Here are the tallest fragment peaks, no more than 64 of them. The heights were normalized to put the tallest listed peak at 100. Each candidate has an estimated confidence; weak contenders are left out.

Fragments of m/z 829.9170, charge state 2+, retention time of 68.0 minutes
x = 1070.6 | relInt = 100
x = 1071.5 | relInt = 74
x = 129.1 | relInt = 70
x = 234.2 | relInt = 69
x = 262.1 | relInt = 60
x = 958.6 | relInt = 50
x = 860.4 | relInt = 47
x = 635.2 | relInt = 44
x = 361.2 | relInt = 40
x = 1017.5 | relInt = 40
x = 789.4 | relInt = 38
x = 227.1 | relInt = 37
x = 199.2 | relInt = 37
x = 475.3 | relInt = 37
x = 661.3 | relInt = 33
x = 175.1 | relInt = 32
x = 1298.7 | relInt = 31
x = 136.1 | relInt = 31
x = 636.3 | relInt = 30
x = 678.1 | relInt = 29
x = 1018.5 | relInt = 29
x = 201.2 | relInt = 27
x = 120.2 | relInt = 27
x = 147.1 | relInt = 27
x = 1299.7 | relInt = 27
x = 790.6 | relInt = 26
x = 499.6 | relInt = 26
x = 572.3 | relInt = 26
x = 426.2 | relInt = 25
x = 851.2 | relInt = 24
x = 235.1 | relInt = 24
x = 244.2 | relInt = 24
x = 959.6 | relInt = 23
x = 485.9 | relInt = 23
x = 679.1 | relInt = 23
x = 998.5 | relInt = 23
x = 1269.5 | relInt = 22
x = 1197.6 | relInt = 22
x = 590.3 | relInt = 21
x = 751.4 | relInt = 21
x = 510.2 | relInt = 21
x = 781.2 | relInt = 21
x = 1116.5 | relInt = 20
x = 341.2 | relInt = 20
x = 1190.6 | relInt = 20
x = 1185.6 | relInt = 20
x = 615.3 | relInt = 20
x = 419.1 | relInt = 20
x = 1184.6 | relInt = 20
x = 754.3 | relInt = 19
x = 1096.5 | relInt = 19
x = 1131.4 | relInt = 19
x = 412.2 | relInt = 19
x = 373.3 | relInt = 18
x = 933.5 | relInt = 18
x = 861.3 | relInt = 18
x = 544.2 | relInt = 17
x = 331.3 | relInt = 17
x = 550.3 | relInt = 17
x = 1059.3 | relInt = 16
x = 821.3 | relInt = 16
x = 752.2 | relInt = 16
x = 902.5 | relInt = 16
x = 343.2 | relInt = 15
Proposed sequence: NFVNNPLAQADWAAK [near certain, 99%]
Theoretical neutral mass: 1657.8213 Da
Share of listed intensity explained: 44%
Bond coverage: 8 of 14
Order not shown by the fragments: N1-F2, P6-L7, D11-A14
Annotation: y1-H2O = 129.1, y1 = 147.1, y2-NH3 = 201.2, a2 = 234.2, b2-H2O = 244.2, b2 = 262.1, b3-H2O = 343.2, b3 = 361.2, y4 or b4 = 475.3, b5-NH3 or y5-H2O = 572.3, y5 = 590.3, y6 = 661.3, y7 = 789.4, y8 = 860.4, y8 13C = 861.3, b9 = 998.5, y10 = 1070.6, y10 13C = 1071.5, y11 or b11 = 1184.6, y12 = 1298.7, y12 13C = 1299.7

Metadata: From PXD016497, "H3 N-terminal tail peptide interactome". Sampled organism(s): Xenopus laevis. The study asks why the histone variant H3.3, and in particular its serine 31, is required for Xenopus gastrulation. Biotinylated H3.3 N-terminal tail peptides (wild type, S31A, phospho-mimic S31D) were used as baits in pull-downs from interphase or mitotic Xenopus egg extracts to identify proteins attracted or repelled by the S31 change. The sample: material: egg extract; extract: biotinylated H3.3 N-terminal tail peptide pull-down, streptavidin beads. The peptides come from proteins digested with trypsin. How were the spectra acquired? On Orbitrap Fusion, using HCD. The fragment scans are low resolution (about ±0.5 m/z).